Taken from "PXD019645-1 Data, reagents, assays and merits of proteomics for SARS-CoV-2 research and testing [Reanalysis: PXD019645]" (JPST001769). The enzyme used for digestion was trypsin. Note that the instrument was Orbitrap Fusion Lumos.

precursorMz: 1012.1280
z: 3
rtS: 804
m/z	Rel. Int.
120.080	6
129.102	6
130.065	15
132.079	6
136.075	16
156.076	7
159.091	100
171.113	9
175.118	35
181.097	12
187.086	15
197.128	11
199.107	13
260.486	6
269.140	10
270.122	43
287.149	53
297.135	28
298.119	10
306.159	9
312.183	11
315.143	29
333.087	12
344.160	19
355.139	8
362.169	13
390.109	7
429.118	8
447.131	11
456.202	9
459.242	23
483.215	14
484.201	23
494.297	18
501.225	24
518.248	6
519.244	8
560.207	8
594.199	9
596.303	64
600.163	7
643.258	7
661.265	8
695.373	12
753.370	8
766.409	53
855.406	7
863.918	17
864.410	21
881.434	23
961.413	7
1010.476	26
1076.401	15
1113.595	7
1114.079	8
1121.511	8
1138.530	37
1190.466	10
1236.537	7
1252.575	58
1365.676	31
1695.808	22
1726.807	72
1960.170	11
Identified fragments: Imm-W 159.091, y14 1726.807, y4 596.303, y10 1252.575, a2 287.149, y6 766.409, y9 1138.530, y1 175.118, y11 1365.676, b2 315.143, b2-H2O 297.135, y8 1010.476, b3 501.225, b3-NH3 484.201, y7 881.434, y3 459.242, y7-NH3 864.410, int PTY-H2O 344.160, y14++ 863.918, Imm-Y 136.075, b9-H2O 1076.401, b3-H2O 483.215, int PTY 362.169, int TP 199.107, int GC(cam)D 333.087, int TP-H2O 181.097, y5 695.373, y2 312.183, b10-NH3 1190.466, b2-NH3 298.119, int AV 171.113, y9-NH3 1121.511, y14-NH3++ 855.406, int GGC(cam)D 390.109, Imm-F 120.080
Top candidate: QWWFGGGC(cam)DLTPTYLNQEDAVHFHR (firm, 99%)
PTMs: carbamidomethylation on C8
Explained intensity: 75%